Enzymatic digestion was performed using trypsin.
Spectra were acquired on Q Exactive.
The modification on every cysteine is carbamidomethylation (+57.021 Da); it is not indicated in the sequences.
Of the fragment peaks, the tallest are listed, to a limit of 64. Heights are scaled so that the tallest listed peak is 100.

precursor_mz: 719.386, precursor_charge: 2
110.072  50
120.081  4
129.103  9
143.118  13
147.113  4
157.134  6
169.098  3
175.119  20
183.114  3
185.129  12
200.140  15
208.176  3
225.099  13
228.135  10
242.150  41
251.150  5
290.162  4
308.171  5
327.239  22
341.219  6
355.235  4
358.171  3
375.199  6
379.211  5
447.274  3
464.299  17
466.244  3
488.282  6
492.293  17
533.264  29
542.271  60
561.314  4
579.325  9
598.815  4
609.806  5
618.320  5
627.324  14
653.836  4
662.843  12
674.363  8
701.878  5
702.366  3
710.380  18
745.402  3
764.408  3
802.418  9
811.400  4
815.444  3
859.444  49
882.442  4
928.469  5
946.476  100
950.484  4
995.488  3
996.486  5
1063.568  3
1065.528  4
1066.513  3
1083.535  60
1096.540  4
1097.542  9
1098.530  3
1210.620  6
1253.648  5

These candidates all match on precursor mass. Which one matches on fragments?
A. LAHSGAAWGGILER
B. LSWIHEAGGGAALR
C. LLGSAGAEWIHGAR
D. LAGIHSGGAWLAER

Option D. Count the b and y ions that match: 6 for A, 2 for B, 3 for C and 22 for D.

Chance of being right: 99%
Ions assigned:
110.072 → H immonium
157.134 → a2
175.119 → y1
185.129 → b2
225.099 → int(HS)
242.150 → b3
251.150 → int(IH)
308.171 → int(GIH)
327.239 → a4
355.235 → b4
358.171 → y3-NH3
375.199 → y3
379.211 → int(AGIH)
464.299 → a5
488.282 → y4
492.293 → b5
533.264 → y10-H2O²⁺
542.271 → y10²⁺
561.314 → b6-H2O
579.325 → b6
598.815 → y11²⁺
618.320 → y12-H2O²⁺
627.324 → y12²⁺
653.836 → y13-H2O²⁺
662.843 → y13²⁺
674.363 → y5
710.380 → precursor-H2O²⁺
745.402 → y6
764.408 → b9
802.418 → y7
859.444 → y8
928.469 → y9-H2O
946.476 → y9
950.484 → b10
1063.568 → b11
1065.528 → y10-H2O
1066.513 → y10-NH3
1083.535 → y10
1253.648 → y12